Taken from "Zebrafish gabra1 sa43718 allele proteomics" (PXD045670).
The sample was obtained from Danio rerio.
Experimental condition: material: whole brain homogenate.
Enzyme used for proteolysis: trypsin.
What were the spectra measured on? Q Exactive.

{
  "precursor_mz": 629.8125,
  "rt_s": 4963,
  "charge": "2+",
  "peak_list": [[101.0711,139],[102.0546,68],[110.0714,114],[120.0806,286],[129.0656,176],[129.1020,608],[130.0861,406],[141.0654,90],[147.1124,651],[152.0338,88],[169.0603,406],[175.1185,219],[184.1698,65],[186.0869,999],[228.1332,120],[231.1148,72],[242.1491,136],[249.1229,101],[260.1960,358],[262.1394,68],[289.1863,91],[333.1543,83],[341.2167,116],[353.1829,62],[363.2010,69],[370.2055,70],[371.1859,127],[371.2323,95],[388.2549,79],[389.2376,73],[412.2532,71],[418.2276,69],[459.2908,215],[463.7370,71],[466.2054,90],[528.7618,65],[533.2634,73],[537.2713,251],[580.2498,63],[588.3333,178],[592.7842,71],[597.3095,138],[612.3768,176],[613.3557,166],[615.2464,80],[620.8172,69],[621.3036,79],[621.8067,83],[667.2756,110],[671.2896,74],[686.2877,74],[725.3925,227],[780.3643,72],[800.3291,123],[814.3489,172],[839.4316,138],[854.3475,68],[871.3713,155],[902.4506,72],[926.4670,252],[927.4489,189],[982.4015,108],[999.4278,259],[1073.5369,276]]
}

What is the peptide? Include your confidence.
GQFSNHEAQIK (confidence 0.99)

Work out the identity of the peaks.
101.07 = immonium Q, 102.05 = immonium E, 110.07 = immonium H, 120.08 = immonium F, 129.10 = y1-H2O, 130.09 = y1-NH3, 147.11 = y1, 169.06 = b2-NH3, 186.09 = b2, 242.15 = QI internal, 260.20 = y2, 333.15 = b3, 363.20 = y6(2+), 371.23 = y3-NH3, 388.25 = y3, 459.29 = y4, 463.74 = y8(2+), 466.21 = HEAQ internal, 528.76 = y9-NH3(2+), 537.27 = y9(2+), 588.33 = y5, 592.78 = y10-NH3(2+), 621.30 = p-NH3(2+), 621.81 = p-NH3(2+) 13C, 671.29 = b6, 725.39 = y6, 800.33 = b7, 839.43 = y7, 854.35 = b8-NH3, 871.37 = b8, 926.47 = y8, 982.40 = b9-NH3, 999.43 = b9, 1073.54 = y9

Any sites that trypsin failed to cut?
Missed cleavages: none.

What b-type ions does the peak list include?
b2, b3, b6, b7, b8 and b9.

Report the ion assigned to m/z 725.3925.
The signal at m/z 725.3925 is annotated y6: the last 6 residues (HEAQIK), charge 1+.

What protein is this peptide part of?
Uncharacterized protein LOC100009654 (wu:fb58f07, A2RV44), residues 311 to 321.